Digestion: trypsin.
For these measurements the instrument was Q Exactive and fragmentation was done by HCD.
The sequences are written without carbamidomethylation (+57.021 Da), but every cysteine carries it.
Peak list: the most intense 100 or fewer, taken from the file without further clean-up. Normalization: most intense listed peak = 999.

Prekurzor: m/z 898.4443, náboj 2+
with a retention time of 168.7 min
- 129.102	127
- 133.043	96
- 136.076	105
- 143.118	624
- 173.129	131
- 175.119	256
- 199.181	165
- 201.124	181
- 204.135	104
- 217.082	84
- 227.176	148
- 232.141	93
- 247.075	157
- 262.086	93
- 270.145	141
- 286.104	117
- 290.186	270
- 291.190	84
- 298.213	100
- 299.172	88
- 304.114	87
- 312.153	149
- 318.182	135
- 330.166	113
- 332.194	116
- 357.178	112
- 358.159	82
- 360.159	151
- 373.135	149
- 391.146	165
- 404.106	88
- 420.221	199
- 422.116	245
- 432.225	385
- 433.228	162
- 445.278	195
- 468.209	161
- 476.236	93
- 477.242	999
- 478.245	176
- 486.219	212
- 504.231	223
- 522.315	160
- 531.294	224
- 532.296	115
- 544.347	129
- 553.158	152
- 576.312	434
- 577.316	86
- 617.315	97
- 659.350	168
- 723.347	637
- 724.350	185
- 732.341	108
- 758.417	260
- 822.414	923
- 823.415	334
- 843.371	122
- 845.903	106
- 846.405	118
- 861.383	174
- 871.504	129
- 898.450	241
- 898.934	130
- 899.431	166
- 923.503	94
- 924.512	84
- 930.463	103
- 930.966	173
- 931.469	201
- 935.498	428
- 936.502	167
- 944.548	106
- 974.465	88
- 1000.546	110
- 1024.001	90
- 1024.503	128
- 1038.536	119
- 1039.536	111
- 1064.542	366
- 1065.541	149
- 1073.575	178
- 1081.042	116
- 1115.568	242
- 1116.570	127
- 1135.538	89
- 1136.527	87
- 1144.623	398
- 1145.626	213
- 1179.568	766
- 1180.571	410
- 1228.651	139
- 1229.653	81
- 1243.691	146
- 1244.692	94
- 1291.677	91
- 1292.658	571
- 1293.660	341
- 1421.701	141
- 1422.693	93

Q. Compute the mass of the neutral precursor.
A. 1794.874 Da, the result of (m/z minus 1.00728) times 2.

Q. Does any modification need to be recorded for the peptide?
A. Yes. Modification list: oxidation on M11.

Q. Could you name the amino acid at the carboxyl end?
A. That is arginine (R).

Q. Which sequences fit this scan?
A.
  LSSSELDEIVM(+15.99)VGGSTR - 99%

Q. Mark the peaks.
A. y5 at 477.242, y8 at 822.414, y11 at 1179.568, y7 at 723.347, y12 at 1292.658, y6 at 576.312, y9 at 935.498, y11 isotope at 1180.571, y10 at 1064.542, y12 isotope at 1293.660, y8 isotope at 823.415, y8-CH4SO at 758.417, y1 at 175.119, y11-CH4SO at 1115.568, b5 at 504.231, b5-H2O at 486.219, y4 at 420.221, y7 isotope at 724.350, b2 at 201.124, y5 isotope at 478.245, b8 at 861.383, y7-CH4SO at 659.350, y9 isotope at 936.502, internal SSSE at 391.146, y10 isotope at 1065.541, y13 at 1421.701, b3-H2O at 270.145, y12-CH4SO at 1228.651, a2 at 173.129, y9-CH4SO at 871.504, y11-CH4SO isotope at 1116.570, b8-H2O at 843.371, internal SSE-H2O at 286.104, internal SEL at 330.166, b4-H2O at 357.178, y10-CH4SO at 1000.546, b7 at 732.341, b6 at 617.315, a5 at 476.236, y13 isotope at 1422.693, b9 at 974.465, internal SSE at 304.114, y6 isotope at 577.316, internal SE at 217.082, internal ELD at 358.159, y12-CH4SO isotope at 1229.653

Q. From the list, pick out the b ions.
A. b2, b5, b6, b7, b8 and b9.

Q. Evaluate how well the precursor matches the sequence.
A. The theoretical value, m/z 898.4407, yields a relative error of +4.0 ppm.

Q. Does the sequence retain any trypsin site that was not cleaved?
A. No.

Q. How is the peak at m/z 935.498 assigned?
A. The ion y9 gives the peak at m/z 935.498; it corresponds to the last 9 residues (IVMVGGSTR), charge 1+.